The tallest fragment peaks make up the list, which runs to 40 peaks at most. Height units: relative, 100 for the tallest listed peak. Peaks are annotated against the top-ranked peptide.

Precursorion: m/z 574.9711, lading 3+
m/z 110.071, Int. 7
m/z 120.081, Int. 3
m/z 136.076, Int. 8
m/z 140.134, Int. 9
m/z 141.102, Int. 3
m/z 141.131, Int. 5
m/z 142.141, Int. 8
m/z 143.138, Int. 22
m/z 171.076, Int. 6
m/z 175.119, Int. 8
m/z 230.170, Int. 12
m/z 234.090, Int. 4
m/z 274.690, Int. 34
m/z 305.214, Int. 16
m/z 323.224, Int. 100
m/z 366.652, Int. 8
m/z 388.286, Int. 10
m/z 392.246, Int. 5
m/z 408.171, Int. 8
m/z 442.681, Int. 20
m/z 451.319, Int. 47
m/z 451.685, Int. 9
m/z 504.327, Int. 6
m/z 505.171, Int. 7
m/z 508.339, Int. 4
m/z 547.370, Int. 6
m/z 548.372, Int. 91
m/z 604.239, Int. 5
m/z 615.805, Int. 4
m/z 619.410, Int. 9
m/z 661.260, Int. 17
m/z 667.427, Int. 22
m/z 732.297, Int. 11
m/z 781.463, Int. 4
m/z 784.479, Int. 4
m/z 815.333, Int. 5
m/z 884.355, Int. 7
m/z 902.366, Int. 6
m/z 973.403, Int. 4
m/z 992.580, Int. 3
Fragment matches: y1 at 451.319, y2 at 548.372, y2^2+ at 274.690, y3 at 619.410, b5 at 505.171, b6 at 604.239, b7 at 661.260, b8 at 732.297, b9-H2O at 815.333, b10-H2O at 902.366, b11-H2O at 973.403, a2 at 234.090, intact tag at 305.214
Hits:
* C(+57.02)TGGEVGATSALAPK(+304.21) [very high]
PTMs: carbamidomethylation on C1 and a TMTpro tag on K15
Chemical formula: C66[13C]7H124N18[15N]2O25S
Theoretical neutral mass: 1721.8943 Da
Error: -1.6 ppm
Bond coverage: 7 of 14
Protein's organism: Homo sapiens
Order not shown by the fragments: C1-E5, T9-L12

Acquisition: The sample was prepared from Homo sapiens. The protease used was trypsin. Tandem mass spectra were obtained on Orbitrap Exploris 480 by means of HCD fragmentation.